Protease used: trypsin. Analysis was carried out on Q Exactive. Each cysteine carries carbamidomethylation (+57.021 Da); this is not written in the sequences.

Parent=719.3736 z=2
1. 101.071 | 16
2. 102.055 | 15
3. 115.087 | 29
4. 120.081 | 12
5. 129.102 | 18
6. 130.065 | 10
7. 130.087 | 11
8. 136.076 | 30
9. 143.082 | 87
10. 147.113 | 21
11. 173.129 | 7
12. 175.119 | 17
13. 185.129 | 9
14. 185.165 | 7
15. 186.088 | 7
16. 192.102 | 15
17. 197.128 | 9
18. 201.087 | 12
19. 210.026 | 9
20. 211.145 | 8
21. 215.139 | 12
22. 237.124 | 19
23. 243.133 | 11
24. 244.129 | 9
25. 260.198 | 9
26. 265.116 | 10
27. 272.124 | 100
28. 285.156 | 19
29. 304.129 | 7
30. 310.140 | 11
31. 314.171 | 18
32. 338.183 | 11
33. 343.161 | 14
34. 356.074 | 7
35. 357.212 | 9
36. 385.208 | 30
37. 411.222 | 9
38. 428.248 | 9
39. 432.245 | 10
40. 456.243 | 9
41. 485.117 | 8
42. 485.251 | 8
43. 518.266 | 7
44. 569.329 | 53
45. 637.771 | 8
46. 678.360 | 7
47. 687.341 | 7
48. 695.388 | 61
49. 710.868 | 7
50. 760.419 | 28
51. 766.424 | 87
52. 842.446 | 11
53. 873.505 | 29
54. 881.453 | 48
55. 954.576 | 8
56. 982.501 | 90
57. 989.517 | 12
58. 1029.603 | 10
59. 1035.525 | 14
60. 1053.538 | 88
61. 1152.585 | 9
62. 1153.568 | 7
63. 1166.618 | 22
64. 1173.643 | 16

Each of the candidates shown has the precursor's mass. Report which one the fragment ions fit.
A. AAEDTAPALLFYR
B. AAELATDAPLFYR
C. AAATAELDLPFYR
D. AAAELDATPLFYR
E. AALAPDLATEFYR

B
b and y ions that find a matching peak: 6 for A, 13 for B, 5 for C, 8 for D and 4 for E.

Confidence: secure
Ions assigned: 175.119 is y1 | 338.183 is y2 | 485.251 is y3 | 695.388 is y5 | 766.424 is y6 | 881.453 is y7 | 982.501 is y8 | 1053.538 is y9 | 1166.618 is y10 | 143.082 is b2 | 272.124 is b3 | 385.208 is b4 | 456.243 is b5 | 678.360 is y5-NH3 | 1035.525 is y9-H2O | 518.266 is y9-H2O²⁺ | 115.087 is a2 | 244.129 is a3 | 357.212 is a4 | 428.248 is a5 | 185.129 is internal-LA | 201.087 is internal-AE | 211.145 is internal-PL | 215.139 is internal-EL-CO | 243.133 is internal-EL | 314.171 is internal-AEL | 102.055 is immonium E | 120.081 is immonium F | 136.076 is immonium Y